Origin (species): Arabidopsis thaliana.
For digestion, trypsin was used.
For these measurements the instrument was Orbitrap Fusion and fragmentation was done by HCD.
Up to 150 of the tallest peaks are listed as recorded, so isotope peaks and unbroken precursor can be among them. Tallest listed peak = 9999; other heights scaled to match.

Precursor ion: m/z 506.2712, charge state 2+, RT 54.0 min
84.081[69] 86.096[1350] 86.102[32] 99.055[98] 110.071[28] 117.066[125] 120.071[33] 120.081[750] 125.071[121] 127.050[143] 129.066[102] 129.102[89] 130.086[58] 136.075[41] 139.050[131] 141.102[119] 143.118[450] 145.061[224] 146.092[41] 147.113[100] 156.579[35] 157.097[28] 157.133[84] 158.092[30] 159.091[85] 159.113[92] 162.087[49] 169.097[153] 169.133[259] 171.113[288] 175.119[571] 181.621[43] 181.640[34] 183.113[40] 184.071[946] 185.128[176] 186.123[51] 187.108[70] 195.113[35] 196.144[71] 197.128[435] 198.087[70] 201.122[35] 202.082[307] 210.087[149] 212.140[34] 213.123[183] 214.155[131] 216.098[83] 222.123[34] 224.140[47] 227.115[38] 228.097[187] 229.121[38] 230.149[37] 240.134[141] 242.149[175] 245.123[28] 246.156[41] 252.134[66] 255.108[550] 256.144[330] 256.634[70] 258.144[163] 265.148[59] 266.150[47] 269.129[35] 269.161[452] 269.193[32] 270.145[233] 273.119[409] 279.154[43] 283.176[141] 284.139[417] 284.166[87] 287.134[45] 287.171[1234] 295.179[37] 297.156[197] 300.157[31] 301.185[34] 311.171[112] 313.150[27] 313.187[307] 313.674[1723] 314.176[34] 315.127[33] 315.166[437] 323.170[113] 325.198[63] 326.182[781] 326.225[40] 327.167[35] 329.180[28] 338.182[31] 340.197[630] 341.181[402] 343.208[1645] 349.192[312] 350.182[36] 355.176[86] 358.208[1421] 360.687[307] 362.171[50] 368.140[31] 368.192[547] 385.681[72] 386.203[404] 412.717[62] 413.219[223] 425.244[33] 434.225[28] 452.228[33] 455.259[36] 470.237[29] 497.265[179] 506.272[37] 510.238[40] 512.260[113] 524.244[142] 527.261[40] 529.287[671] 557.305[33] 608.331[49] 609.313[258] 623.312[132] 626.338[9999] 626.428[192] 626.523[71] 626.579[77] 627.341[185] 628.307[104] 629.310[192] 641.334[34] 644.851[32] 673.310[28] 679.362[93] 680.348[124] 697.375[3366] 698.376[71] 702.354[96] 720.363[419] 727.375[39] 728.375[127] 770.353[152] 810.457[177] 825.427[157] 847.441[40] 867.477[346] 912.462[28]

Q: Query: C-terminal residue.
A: It is arginine (R).

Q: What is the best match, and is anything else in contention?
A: GSGLAPWPAR
Conf.: 0.99

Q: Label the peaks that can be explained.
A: immonium L/I at 86.096, a2 at 117.066, b2-H2O at 127.050, internal AP-CO at 141.102, internal GL-CO at 143.118, b2 at 145.061, internal LA-CO at 157.133, y1-NH3 at 158.092, immonium W at 159.091, internal AP at 169.097, internal GL at 171.113, y1 at 175.119, b3-H2O at 184.071, internal LA at 185.128, b3 at 202.082, internal SGL-H2O at 240.134, internal GLA at 242.149, y2 at 246.156, internal PW-CO at 256.144, internal SGL at 258.144, internal PW at 284.139, a4 at 287.171, b4-H2O at 297.156, y5^2 at 313.674, y5^2 iso1 at 314.176, b4 at 315.166, y3-H2O at 325.198, y3-NH3 at 326.182, internal SGLA at 329.180, y3 at 343.208, y6^2 at 349.192, internal APW at 355.176, a5 at 358.208, b5-H2O at 368.192, b5 at 386.203, internal APWP at 452.228, prec-H2O^2 at 497.265, prec^2 at 506.272, y4-NH3 at 512.260, y4 at 529.287, y5-NH3 at 609.313, y5 at 626.338, y6-NH3 at 680.348, y6 at 697.375, y6 iso1 at 698.376, y7 at 810.457, y8 at 867.477

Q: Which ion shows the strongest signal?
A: m/z 626.338 represents y5, namely the last 5 residues (PWPAR), charge 1+.

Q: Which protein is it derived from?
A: Probable methyltransferase PMT1 (At3g23300, Q8H118), residues 401 to 410; the same sequence is also encoded elsewhere (other genes: 6).